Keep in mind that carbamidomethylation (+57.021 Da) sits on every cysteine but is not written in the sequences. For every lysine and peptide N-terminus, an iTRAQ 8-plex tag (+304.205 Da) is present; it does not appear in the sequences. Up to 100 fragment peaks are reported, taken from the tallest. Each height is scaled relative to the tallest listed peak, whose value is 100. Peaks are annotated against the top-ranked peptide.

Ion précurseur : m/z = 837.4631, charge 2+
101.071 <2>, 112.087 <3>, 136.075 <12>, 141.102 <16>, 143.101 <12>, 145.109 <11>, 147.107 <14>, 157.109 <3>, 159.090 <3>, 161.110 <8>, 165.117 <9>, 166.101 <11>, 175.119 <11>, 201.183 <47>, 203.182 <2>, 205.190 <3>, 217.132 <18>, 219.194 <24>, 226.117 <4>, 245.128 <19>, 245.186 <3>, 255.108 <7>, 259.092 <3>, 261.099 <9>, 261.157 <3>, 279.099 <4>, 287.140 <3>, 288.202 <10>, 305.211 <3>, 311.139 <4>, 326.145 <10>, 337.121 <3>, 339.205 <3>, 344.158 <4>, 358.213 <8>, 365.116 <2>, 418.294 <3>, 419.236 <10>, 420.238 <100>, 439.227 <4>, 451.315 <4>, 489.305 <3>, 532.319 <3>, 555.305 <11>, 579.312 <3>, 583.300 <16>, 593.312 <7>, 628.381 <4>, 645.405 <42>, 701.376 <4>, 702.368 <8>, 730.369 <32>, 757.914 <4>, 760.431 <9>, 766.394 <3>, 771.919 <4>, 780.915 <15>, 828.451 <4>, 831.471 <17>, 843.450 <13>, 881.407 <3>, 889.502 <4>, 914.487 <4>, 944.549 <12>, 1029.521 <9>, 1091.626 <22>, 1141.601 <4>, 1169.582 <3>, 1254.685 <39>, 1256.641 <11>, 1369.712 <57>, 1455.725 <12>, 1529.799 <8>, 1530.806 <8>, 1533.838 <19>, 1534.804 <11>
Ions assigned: imm(R-NH3) = 112.087, imm(Y) = 136.075, int(PF-CO) = 217.132, int(PF) = 245.128, y_2 = 245.186, int(FI) = 261.157, cleaved tag = 305.211, int(YF) = 311.139, int(PFL) = 358.213, b_1 = 420.238, y_4 = 489.305, a_2 = 555.305, b_2 = 583.300, b_7^2 = 593.312, y_5-NH3 = 628.381, y_5 = 645.405, a_3 = 702.368, b_3 = 730.369, y_6 = 760.431, b_10^2 = 771.919, parent-H2O^2 = 828.451, y_7 = 831.471, b_4 = 843.450, b_5 = 914.487, y_8 = 944.549, b_6 = 1029.521, y_9 = 1091.626, y_10 = 1254.685
First choice: DYFIADRPFLL, very strong, 99%
Modifications: only the fixed ones; Elemental formula: C74[13C]7H120N17[15N]O20; Calculated monoisotopic mass: 1672.9131 Da; Precursor mass error: -0.9 ppm; Explained intensity: 50%; Backbone bonds with an ion: 9 of 10; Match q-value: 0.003; Protein's organism: Ctenopharyngodon idella; Neutral mass: 1672.912 Da; Cleavage: one end was not made by the enzyme

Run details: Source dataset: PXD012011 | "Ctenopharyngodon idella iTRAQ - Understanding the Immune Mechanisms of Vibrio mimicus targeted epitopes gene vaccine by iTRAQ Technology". The sample was obtained from Ctenopharyngodon idella. Protein extraction, trypsin digestion, iTRAQ 8-plex labelling (119, 121), strong cation exchange fractionation into 12 fractions, C18 desalting, nano-LC-MS/MS. Proteins were cut into peptides with trypsin. Acquisition instrument: Q Exactive.